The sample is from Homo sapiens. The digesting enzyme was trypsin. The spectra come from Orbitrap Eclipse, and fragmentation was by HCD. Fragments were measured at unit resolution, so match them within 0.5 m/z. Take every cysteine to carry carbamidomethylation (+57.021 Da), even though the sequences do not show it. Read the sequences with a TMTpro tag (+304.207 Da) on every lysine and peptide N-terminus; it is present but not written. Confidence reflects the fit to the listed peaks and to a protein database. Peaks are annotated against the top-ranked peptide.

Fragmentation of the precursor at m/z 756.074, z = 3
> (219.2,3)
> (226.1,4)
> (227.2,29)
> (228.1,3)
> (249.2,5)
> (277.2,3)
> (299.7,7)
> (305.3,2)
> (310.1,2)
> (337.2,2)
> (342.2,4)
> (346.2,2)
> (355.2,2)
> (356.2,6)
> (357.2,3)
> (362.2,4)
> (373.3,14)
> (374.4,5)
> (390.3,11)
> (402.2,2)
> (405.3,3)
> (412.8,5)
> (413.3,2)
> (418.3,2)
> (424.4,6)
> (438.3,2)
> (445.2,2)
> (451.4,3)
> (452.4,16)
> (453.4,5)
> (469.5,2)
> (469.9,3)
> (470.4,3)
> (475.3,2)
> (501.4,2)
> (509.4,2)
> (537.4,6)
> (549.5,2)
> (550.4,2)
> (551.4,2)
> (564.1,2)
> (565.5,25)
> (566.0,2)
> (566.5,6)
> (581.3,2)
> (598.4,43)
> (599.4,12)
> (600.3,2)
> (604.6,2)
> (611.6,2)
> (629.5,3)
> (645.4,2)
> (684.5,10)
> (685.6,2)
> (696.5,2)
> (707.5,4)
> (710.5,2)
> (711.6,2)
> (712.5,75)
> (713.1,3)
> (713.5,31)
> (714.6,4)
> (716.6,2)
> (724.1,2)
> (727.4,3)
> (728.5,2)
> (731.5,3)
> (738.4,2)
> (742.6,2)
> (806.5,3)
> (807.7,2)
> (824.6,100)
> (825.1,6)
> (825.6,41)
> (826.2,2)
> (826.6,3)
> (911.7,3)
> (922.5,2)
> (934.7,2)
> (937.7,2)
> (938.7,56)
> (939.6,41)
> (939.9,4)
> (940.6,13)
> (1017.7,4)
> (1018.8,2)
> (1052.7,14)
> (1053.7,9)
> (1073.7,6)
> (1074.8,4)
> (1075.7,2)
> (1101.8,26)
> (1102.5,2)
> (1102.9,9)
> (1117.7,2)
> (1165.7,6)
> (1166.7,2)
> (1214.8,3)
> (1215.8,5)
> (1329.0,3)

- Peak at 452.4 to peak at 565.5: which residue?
  The step is 113.1; leucine or isoleucine (L/I) has residue mass 113.1 and matches it.

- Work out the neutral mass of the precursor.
  With 1.00728 as the proton mass, (m/z − 1.00728) × 3 = 2265.200 Da.

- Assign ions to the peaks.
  {"373.3": "y_3 +PTR", "501.4": "y_4 +Q", "598.4": "y_5 +P", "727.4": "y_6 +E", "824.6": "y_7 +P", "412.8": "y_7++", "470.4": "y_8++ +D", "1052.7": "y_9 +L", "1165.7": "y_10 +I", "452.4": "b_1 +F", "565.5": "b_2 +L", "712.5": "b_3 +F", "1101.8": "b_6 +PEY", "1214.8": "b_7 +I", "710.5": "y_6-NH3", "806.5": "y_7-H2O", "922.5": "y_8-NH3", "424.4": "a_1", "537.4": "a_2", "684.5": "a_3", "938.7": "b_5 or b_13-H2O++", "374.4": "y_3 13C", "453.4": "b_1 13C", "599.4": "y_5 13C", "728.5": "y_6 13C", "807.7": "y_7-H2O 13C", "1053.7": "y_9 13C", "1166.7": "y_10 13C"}

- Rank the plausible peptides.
  #1 FLFPEYILDPEPQPTR 99%

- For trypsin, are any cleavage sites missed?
  None.

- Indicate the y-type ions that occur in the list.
  y3, y4, y5, y6, y7, y8, y9 and y10.